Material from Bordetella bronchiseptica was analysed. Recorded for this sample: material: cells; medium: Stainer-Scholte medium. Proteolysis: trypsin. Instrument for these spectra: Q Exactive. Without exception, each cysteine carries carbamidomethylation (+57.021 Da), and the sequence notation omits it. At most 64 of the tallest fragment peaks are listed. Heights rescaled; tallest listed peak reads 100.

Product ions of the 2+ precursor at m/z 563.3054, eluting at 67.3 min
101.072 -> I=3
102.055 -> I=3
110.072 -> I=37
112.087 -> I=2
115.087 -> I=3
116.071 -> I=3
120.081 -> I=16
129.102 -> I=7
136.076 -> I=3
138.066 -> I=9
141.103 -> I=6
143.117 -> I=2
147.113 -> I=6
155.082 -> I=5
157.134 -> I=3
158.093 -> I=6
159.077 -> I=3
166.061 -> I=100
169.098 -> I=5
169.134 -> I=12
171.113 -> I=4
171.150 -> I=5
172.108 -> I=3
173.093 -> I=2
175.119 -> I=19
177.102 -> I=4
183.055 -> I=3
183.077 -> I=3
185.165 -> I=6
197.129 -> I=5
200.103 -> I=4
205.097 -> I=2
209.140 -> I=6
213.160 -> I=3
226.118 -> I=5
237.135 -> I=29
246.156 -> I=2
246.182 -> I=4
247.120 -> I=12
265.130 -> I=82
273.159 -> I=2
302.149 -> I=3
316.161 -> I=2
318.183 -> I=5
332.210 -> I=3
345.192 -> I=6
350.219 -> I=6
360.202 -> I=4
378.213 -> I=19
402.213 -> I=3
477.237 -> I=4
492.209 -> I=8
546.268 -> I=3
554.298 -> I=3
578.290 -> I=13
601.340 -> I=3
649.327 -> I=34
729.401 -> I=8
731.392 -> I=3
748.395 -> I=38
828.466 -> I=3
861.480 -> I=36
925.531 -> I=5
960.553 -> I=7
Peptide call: (fo)-HVIVATGSSAR
Assignment confidence: 0.90
Alternatives: n/a
Modifications: formylation on the N-terminus | Elemental formula: C47H80N16O16 | Calculated monoisotopic mass: 1124.5938 Da | Precursor mass error: +2.2 ppm | Backbone bonds with an ion: 8 of 10 | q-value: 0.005
Fragment annotation:
110.072 immonium H
112.087 immonium R-NH3
138.066 a1+
143.117 int. VA-CO
155.082 int. AT-H2O
158.093 y1-NH3+
159.077 int. TG
166.061 b1+
171.113 int. VA
173.093 int. AT
175.119 y1+
185.165 int. VI-CO
213.160 int. VI
237.135 a2+
246.156 y2+
247.120 b2-H2O+
265.130 b2+
316.161 y3-NH3+
350.219 a3+
360.202 b3-H2O+
378.213 b3+
402.213 y4-H2O+
477.237 y5+
554.298 prec-H2O++
578.290 y6+
649.327 y7+
748.395 y8+
861.480 y9+
960.553 y10+